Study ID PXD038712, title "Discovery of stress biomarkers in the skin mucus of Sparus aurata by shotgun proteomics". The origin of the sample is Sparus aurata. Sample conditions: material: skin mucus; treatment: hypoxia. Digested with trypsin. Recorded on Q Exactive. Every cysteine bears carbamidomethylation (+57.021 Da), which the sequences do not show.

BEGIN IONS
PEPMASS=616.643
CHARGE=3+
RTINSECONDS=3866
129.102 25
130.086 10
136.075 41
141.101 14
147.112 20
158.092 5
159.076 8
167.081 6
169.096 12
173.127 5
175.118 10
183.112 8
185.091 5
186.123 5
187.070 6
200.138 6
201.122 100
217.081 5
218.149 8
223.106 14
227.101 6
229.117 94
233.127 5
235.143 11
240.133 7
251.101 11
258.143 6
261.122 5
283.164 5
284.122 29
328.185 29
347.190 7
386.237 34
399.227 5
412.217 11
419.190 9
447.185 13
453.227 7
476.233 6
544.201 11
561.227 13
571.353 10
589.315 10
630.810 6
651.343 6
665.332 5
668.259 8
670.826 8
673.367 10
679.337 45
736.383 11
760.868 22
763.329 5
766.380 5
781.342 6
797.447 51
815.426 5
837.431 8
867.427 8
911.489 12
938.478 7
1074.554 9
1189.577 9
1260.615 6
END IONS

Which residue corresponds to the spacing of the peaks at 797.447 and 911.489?
Gap 114.042: asparagine (N), residue mass 114.043.

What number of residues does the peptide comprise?
The peptide is 17 residues long.

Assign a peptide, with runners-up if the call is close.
{"DLVYPADYNPEGKPAAK": 0.99}

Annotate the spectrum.
y1-H2O (129.102), y1-NH3 (130.086), Imm-Y (136.075), internal PA-CO (141.101), y1 (147.112), internal AD-CO (159.076), internal PA (169.096), internal GK (186.123), internal AD (187.070), y2-H2O (200.138), a2 (201.122), y2 (218.149), internal PE (227.101), b2 (229.117), internal YP-CO (233.127), internal PAA (240.133), internal YP (261.122), internal PAD (284.122), b3 (328.185), y4 (386.237), y8^2 (399.227), internal PEGK (412.217), internal YPAD (447.185), internal PADYN (561.227), y6 (571.353), y12^2 (630.810), y13-NH3^2 (670.826), y13^2 (679.337), y14^2 (760.868), y8 (797.447), y9 (911.489), y10 (1074.554), y11 (1189.577), y12 (1260.615)

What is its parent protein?
DNA helicase (XRCC6, A0A671TZ73), residues 549 to 565.

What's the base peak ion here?
The signal at m/z 201.122 corresponds to a2, namely the first 2 residues (DL), charge 1+, minus CO.

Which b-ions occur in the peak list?
b2 and b3.

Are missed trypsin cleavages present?
No.